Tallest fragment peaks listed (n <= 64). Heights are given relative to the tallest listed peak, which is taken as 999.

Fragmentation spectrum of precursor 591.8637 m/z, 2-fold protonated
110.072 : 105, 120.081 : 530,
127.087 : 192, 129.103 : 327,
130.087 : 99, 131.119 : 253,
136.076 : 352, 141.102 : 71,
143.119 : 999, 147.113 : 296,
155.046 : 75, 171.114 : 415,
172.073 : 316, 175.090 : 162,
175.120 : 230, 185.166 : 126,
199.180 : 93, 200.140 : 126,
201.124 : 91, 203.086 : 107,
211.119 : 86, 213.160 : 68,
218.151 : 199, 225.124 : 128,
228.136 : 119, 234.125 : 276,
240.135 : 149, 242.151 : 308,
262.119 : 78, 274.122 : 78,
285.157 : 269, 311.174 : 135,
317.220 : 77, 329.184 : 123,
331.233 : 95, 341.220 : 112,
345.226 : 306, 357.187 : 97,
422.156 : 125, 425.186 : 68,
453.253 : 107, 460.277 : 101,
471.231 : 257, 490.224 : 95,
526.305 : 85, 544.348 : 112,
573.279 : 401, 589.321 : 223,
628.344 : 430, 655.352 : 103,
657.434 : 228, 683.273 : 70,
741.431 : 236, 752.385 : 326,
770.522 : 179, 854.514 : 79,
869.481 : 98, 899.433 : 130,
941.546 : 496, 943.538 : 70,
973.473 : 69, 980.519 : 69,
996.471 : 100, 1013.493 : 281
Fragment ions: 129.10 -> y1-H2O | 130.09 -> y1-NH3 | 147.11 -> y1 | 155.05 -> b2-NH3 | 172.07 -> b2 | 200.14 -> y2-H2O | 201.12 -> y2-NH3 | 218.15 -> y2 | 285.16 -> b3 | 317.22 -> y3 | 526.31 -> b5 | 544.35 -> y5 | 657.43 -> y6 | 770.52 -> y7
Rank 1: GNLQIIVQVAK
Conf.: near certain
Modifications: none | Molecular formula: C53H95N15O15 | Calculated monoisotopic mass: 1181.7132 Da | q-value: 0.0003 | Observed mass: 1181.713 Da

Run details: Protein digestion was performed with trypsin. The technique used to fragment the peptides was HCD.